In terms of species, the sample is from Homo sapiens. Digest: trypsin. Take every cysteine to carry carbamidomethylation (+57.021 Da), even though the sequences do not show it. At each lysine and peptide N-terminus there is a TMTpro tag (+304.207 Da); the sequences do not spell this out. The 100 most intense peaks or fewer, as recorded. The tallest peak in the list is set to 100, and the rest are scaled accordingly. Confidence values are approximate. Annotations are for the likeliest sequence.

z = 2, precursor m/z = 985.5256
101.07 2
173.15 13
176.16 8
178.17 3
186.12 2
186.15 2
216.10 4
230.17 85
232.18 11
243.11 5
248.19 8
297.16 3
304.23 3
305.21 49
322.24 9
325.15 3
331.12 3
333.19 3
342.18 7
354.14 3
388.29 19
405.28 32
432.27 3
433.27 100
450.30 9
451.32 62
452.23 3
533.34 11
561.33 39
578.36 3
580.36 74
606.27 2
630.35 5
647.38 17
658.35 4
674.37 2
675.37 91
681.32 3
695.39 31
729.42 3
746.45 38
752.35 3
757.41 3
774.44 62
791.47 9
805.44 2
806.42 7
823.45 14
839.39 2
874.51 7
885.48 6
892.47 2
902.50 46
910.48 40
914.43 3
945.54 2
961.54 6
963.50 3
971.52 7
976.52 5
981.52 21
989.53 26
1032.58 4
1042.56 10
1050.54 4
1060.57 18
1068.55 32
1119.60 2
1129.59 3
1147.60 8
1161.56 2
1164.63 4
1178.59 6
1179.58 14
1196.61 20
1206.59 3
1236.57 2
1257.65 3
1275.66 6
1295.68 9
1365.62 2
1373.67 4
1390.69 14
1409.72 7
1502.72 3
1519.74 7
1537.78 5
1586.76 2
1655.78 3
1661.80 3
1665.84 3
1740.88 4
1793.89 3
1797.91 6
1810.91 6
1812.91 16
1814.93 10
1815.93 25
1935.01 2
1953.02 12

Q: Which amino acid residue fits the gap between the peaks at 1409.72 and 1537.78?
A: Spacing 128.06 -> glutamine (Q), residue mass 128.06.

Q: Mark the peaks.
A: 101.07 [imm Q], 216.10 [int QS], 243.11 [int QN], 305.21 [whole tag], 331.12 [int SQD], 342.18 [int QNV], 405.28 [a1], 433.27 [b1], 451.32 [y1], 533.34 [a2], 561.33 [b2], 580.36 [y2], 647.38 [a3], 658.35 [b3-NH3], 675.37 [b3], 695.39 [y3], 746.45 [a4], 757.41 [b4-NH3], 774.44 [b4], 805.44 [y4-H2O], 806.42 [y4-NH3], 823.45 [y4], 874.51 [a5], 885.48 [b5-NH3], 892.47 [y5-H2O], 902.50 [b5], 910.48 [y5], 961.54 [a6], 963.50 [y6-H2O], 971.52 [b6-H2O], 976.52 [p-H2O++], 981.52 [y6], 989.53 [b6], 1032.58 [a7], 1042.56 [b7-H2O], 1050.54 [y7-H2O], 1060.57 [b7], 1068.55 [y7], 1129.59 [b8-H2O], 1147.60 [b8], 1178.59 [y8-H2O], 1179.58 [y8-NH3], 1196.61 [y8], 1257.65 [b9-H2O], 1275.66 [b9], 1295.68 [y9], 1373.67 [b10-NH3], 1390.69 [b10], 1409.72 [y10], 1502.72 [b11-NH3], 1519.74 [b11], 1537.78 [y11]

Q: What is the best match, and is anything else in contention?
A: QQNVQSASQDEK (prob. 0.99)

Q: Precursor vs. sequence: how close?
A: From the calculated m/z, 985.5254, an error of +0.2 ppm follows.

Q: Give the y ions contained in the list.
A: y1, y2, y3, y4, y5, y6, y7, y8, y9, y10 and y11.

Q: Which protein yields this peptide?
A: WASH complex subunit 4 (WASHC4, Q2M389), residues 1090 to 1101.

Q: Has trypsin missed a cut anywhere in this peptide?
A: Missed cleavages: none.